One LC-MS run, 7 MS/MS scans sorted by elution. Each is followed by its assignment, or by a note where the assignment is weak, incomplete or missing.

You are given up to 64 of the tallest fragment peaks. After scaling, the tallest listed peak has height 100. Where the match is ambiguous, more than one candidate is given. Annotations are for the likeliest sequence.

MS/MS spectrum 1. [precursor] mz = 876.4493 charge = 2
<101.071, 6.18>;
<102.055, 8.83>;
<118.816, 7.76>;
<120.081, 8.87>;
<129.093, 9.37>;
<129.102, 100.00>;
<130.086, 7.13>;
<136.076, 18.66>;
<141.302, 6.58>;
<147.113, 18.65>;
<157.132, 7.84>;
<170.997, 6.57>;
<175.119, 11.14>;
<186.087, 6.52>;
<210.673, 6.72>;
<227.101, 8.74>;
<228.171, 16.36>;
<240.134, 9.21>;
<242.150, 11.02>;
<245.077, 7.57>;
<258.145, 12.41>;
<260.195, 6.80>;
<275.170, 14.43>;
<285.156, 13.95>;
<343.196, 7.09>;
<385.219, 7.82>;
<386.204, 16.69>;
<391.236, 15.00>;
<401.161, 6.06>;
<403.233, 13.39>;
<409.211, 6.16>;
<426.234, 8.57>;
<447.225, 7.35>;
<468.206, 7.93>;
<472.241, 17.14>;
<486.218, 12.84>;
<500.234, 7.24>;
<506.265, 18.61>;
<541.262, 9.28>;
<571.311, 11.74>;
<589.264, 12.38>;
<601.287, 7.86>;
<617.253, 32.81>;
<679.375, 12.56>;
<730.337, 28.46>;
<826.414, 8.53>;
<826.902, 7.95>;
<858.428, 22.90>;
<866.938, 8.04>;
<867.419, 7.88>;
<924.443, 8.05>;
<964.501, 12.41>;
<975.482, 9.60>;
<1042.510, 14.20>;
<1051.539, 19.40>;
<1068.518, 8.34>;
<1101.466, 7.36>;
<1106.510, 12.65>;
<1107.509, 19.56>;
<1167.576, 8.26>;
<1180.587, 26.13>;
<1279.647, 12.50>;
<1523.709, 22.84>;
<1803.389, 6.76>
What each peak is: y_1 +K 147.11 | y_2 +Q 275.17 | y_3 +Q 403.23 | y_5 +YL 679.38 | y_8 +GLD 964.50 | y_9 +S 1051.54 | y_10 +E 1180.59 | y_11 +V 1279.65 | y_13 +DE 1523.71 | y_14 2+ +K 826.41 | b_2 +VK 228.17 | b_3 +D 343.20 | b_4 +E 472.24 | b_5 +V 571.31 | y_1-H2O 129.10 | y_1-NH3 130.09 | y_2-NH3 258.15 | y_3-H2O 385.22 | y_3-NH3 386.20 | b_13-NH3 2+ 730.34 | parent-H2O 2+ 866.94 | parent-NH3 2+ 867.42 | Q immonium 101.07 | E immonium 102.06 | Y immonium 136.08
Likeliest peptide: VKDEVESGLDYLQQK at M+1 (confidence 0.99)
Theoretical neutral mass: 1749.8785 Da | Explained intensity: 52% | From protein: Phospholipid/glycerol acyltransferase domain-containing protein (AXG93_673s1450, A0A176WID5) | Position in protein: 849-863 | Protein's organism: Marchantia polymorpha

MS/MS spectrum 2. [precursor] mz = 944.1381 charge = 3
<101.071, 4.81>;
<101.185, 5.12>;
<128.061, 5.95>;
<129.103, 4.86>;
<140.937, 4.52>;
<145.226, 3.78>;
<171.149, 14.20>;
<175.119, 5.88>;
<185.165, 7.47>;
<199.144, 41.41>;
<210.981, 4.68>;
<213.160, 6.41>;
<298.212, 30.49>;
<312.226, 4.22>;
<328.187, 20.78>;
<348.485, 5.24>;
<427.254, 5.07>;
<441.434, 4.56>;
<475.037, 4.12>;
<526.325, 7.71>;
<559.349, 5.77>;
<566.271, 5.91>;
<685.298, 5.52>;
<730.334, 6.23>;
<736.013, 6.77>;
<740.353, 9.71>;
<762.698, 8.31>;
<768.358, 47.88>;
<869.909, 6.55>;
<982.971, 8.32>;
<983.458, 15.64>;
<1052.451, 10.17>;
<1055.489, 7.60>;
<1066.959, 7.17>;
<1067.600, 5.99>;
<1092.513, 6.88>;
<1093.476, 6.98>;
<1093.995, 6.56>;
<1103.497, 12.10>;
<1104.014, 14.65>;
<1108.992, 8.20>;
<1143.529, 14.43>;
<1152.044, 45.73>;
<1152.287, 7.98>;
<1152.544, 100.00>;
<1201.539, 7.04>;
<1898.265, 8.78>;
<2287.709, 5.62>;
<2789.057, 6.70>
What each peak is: y_17 2+ 869.91 | y_19 2+ +PE 982.97 | y_22 2+ +PGS 1103.50 | y_23 2+ +P 1152.04 | b_2 +VV 199.14 | b_3 +V 298.21 | b_5 +LD 526.33 | y_1-H2O 129.10 | y_23-NH3 2+ 1143.53 | a_2 171.15 | int VVL 312.23 | int VLD 328.19 | int VVLD 427.25 | y_23 2+ 13C 1152.54
Likeliest peptide: VVVLDPPGSPEPAEGSPHELSNTSEGVK at M+2 (confidence 0.55); none of these (confidence 0.45)

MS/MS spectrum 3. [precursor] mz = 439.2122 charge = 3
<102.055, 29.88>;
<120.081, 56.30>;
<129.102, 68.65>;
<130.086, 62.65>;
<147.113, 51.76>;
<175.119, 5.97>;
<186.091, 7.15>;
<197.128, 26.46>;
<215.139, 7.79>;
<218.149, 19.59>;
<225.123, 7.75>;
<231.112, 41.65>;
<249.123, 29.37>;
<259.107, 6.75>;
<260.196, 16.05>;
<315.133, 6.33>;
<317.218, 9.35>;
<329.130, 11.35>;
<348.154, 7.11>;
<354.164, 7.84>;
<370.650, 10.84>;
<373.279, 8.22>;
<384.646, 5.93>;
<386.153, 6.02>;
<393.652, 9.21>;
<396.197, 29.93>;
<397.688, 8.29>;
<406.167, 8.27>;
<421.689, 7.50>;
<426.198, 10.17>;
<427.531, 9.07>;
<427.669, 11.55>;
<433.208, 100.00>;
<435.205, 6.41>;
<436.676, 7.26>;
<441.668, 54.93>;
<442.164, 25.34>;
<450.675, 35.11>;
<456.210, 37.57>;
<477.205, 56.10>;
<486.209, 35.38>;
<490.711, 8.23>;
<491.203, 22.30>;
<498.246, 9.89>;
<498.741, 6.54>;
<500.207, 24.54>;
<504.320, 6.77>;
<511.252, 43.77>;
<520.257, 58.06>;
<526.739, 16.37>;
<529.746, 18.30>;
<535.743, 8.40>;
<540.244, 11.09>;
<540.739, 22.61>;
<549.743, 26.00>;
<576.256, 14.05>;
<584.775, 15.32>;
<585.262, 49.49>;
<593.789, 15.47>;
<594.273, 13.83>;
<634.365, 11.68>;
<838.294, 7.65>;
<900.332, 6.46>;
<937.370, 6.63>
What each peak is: y_1 +K 147.11 | y_2 +A 218.15 | y_3 +V 317.22 | y_8 2+ 435.21 | y_10 2+ +GL 520.26 | y_11 2+ +F 593.79 | y_11 3+ 396.20 | b_8 900.33 | y_1-H2O 129.10 | y_1-NH3 130.09 | y_8-H2O 2+ 426.20 | y_10-H2O 2+ 511.25 | b_2-H2O 259.11 | a_1 102.06 | a_2 249.12 | parent-H2O 3+ 433.21 | F immonium 120.08
Likeliest peptide: EFGLTAENVVAK plus a calcium ion in place of two protons (+37.947 Da), site not determined (confidence 0.90)
From protein: transketolase (AXG93_3340s1130, A0A176VV86) | Position in protein: 861-872 | Protein's organism: Marchantia polymorpha

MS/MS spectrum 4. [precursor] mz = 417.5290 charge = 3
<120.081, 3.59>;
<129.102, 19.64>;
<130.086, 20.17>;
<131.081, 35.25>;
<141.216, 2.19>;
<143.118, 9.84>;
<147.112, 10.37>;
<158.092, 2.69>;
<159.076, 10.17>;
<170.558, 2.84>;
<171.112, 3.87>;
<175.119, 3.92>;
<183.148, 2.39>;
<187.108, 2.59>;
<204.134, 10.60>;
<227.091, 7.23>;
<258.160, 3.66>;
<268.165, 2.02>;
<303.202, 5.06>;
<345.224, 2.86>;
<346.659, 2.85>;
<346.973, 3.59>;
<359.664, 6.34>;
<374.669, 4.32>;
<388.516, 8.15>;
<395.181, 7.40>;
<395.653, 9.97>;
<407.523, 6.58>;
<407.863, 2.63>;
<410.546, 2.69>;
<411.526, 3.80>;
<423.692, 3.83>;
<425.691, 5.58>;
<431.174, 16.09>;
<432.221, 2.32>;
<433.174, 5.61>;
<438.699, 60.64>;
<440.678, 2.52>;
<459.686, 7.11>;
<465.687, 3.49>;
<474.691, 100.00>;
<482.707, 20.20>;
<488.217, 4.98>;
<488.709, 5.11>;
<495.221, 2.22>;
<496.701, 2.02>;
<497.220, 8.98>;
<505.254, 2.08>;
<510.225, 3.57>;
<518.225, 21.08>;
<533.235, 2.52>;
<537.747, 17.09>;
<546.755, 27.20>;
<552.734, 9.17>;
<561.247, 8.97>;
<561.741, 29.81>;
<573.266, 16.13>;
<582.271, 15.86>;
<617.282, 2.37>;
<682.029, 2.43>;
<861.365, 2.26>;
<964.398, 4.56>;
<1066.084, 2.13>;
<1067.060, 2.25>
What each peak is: y_1 +K 147.11 | y_2 +G 204.13 | y_3 +V 303.20 | y_8 2+ 440.68 | y_9 2+ +I 497.22 | y_10 2+ +V 546.76 | y_11 2+ +A 582.27 | y_11 3+ 388.52 | b_2 +SA 159.08 | y_1-H2O 129.10 | y_1-NH3 130.09 | y_2-NH3 187.11 | y_9-H2O 2+ 488.22 | y_9-NH3 2+ 488.71 | y_10-H2O 2+ 537.75 | y_11-H2O 2+ 573.27 | a_2 131.08 | parent-H2O 3+ 411.53 | F immonium 120.08
Likeliest peptide: SAVIFGYGDVGK, carrying a calcium ion in place of two protons (+37.947 Da) at an undetermined site (confidence 0.90)
From protein: Adenosylhomocysteinase (AXG93_4360s1170, A0A176W2L4) | Position in protein: 379-390 | Protein's organism: Marchantia polymorpha

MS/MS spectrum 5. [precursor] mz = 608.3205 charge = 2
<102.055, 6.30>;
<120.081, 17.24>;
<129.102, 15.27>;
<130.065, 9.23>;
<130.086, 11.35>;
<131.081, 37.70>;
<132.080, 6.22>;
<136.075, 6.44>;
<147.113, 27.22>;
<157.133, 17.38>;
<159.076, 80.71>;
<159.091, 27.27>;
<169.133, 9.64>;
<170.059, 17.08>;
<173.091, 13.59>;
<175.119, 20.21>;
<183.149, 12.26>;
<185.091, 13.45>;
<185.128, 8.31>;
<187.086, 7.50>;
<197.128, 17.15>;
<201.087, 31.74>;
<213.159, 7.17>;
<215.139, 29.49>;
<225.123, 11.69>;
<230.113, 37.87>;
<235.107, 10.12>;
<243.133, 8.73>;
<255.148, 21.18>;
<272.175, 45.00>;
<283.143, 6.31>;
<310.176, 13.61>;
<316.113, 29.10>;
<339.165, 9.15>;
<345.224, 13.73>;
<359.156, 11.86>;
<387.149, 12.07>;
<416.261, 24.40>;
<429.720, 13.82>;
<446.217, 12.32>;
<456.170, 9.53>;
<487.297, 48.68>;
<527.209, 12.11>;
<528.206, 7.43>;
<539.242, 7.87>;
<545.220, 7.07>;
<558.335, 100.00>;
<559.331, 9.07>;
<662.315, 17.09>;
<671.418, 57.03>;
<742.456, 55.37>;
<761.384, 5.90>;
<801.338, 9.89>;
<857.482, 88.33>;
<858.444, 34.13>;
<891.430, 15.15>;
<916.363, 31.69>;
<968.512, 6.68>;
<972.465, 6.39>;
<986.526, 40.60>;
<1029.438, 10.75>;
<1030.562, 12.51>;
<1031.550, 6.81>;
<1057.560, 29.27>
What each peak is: y_1 +R 175.12 | y_3 +GI 345.22 | y_4 +A 416.26 | y_5 +A 487.30 | y_6 +A 558.34 | y_7 +L 671.42 | y_8 +A 742.46 | y_9 +D 857.48 | y_10 +E 986.53 | y_11 +A 1057.56 | b_2 +SA 159.08 | b_3 +A 230.11 | b_4 +E 359.16 | b_6 +DA 545.22 | y_10-H2O 968.51 | b_5-H2O 456.17 | b_6-H2O 527.21 | a_2 131.08 | int AL-CO 157.13 | int AE-CO 173.09 | int AL 185.13 | int AE 201.09 | int AED 316.11 | int AAED 387.15 | E immonium 102.06
Likeliest peptide: SAAEDALAAAGIR (confidence 0.99)
Theoretical neutral mass: 1214.6255 Da | Precursor error: +0.8 ppm | Explained intensity: 59% | From protein: non-specific serine/threonine protein kinase (AXG93_2587s1380, A0A176WSA1) | Position in protein: 52-64 | Protein's organism: Marchantia polymorpha

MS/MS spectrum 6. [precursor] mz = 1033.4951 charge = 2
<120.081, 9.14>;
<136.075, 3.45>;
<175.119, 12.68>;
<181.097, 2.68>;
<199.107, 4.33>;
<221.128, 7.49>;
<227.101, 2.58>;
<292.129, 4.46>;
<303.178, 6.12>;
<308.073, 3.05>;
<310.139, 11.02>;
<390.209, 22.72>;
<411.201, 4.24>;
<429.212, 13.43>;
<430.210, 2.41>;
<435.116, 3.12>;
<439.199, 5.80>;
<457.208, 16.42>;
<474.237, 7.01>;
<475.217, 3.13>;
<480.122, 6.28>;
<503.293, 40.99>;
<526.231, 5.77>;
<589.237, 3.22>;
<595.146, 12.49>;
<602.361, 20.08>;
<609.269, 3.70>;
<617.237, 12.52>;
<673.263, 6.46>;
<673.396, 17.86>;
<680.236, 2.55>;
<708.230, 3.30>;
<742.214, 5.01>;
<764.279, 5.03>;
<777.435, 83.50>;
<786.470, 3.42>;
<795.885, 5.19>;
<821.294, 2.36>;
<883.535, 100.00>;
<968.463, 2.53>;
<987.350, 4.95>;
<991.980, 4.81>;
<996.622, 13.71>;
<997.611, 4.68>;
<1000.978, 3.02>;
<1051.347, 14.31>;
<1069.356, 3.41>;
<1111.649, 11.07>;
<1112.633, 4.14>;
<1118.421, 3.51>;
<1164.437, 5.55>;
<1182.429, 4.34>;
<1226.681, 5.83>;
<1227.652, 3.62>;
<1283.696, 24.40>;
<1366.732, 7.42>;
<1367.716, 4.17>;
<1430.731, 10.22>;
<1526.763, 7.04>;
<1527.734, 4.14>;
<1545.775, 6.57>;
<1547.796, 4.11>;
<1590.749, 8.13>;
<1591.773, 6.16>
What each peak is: y_1 +R 175.12 | y_2 +Q 303.18 | y_3 +S 390.21 | y_4 +L 503.29 | y_5 +V 602.36 | y_6 +A 673.40 | y_7 +L 786.47 | y_8 +P 883.54 | y_9 +I 996.62 | y_10 +D 1111.65 | y_11 +D 1226.68 | y_12 +G 1283.70 | y_13 +M(ox) 1430.73 | y_14 +C(cam) 1590.75 | y_14 2+ 795.89 | y_17 2+ +PTF 968.46 | b_2 +EP 227.10 | b_4 +TF 475.22 | b_9 1069.36 | b_10 +I 1182.43 | y_13-CH4SO 1366.73 | y_14-CH4SO 1526.76 | b_3-H2O 310.14 | b_4-H2O 457.21 | b_5-H2O 617.24 | b_6-H2O 764.28 | b_7-H2O 821.29 | b_9-H2O 1051.35 | b_10-H2O 1164.44 | a_2 199.11 | int C(cam)M(ox) 308.07 | int M(ox)GDD 435.12 | int C(cam)M(ox)GD 480.12 | F immonium 120.08
Likeliest peptide: EPTFC(cam)M(ox)GDDIPLAVLSQR at M+1 (confidence 0.99)
Theoretical neutral mass: 2063.9656 Da | Explained intensity: 65% | From protein: glutamate synthase (ferredoxin) (AXG93_3217s1470, A0A176VWF3) | Position in protein: 600-617 | Protein's organism: Marchantia polymorpha

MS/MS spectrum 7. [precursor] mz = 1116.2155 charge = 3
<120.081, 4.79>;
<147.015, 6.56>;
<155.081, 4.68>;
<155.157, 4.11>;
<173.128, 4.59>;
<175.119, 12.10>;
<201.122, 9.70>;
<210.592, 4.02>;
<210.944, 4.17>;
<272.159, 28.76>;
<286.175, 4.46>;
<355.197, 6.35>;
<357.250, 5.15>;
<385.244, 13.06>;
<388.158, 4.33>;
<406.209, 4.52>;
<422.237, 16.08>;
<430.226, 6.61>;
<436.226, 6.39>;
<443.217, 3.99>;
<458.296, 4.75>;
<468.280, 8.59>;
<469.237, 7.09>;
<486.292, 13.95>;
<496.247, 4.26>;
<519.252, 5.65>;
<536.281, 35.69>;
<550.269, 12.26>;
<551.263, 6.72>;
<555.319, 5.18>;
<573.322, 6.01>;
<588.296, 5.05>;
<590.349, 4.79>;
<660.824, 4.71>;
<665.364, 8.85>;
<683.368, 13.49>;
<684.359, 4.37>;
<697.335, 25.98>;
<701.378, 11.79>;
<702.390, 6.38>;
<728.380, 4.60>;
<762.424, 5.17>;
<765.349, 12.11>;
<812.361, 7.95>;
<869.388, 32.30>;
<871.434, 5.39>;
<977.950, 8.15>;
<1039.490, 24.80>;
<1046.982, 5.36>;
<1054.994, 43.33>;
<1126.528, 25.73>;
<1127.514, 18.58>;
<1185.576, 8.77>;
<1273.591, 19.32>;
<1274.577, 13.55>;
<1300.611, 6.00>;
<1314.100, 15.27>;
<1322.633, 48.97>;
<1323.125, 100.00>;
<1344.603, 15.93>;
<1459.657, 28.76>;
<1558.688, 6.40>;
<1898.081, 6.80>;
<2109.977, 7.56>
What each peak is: y_1 +R 175.12 | y_4 +GGF 436.23 | y_6 +GG 550.27 | y_7 +F 697.34 | y_8 +D 812.36 | y_9 +G 869.39 | y_11 +GL 1039.49 | y_12 +S 1126.53 | y_13 +F 1273.59 | y_15 +DA 1459.66 | y_20 2+ 977.95 | y_22 2+ +PG 1054.99 | y_27 2+ 1322.63 | b_2 +SL 201.12 | b_3 +A 272.16 | b_4 +L 385.24 | b_5 +T 486.29 | b_6 +S 573.32 | b_7 +Q 701.38 | y_27-NH3 2+ 1314.10 | b_5-H2O 468.28 | b_6-H2O 555.32 | b_7-H2O 683.37 | b_7-NH3 684.36 | a_2 173.13 | a_4 357.25 | a_5 458.30 | int PG 155.08 | int ALT 286.18 | int QPPV 422.24 | int LTSQ 430.23 | int PANNV 496.25 | int PPVQN 536.28 | F immonium 120.08 | y_27 2+ 13C 1323.13
Likeliest peptide: SLALTSQPPVQNPGPANNVDAFSGLGDFGGGGFR at M+2 (confidence 0.80); SLALTSQPPVQN(deam)PGPANNVDAFSGLGDFGGGGFR at M+1 (confidence 0.15)
The extra dalton could be deamidation or an isotope peak.

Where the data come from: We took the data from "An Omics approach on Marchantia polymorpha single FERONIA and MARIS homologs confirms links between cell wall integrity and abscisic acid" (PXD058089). The analysed material came from Marchantia polymorpha. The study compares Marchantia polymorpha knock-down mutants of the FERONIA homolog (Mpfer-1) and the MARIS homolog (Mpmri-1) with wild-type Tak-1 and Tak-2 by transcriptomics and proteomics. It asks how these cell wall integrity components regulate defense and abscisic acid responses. The sample: run type: fraction series; material: thallus with rhizoids; pooled conditions: Tak-1, Tak-2, Mpfer-1, Mpmri-1; extract: strong cation exchange fractionation; fraction: SCX fraction 6. Enzymatic digestion was performed using trypsin. The instrument was Q Exactive Plus, and the fragmentation method was HCD.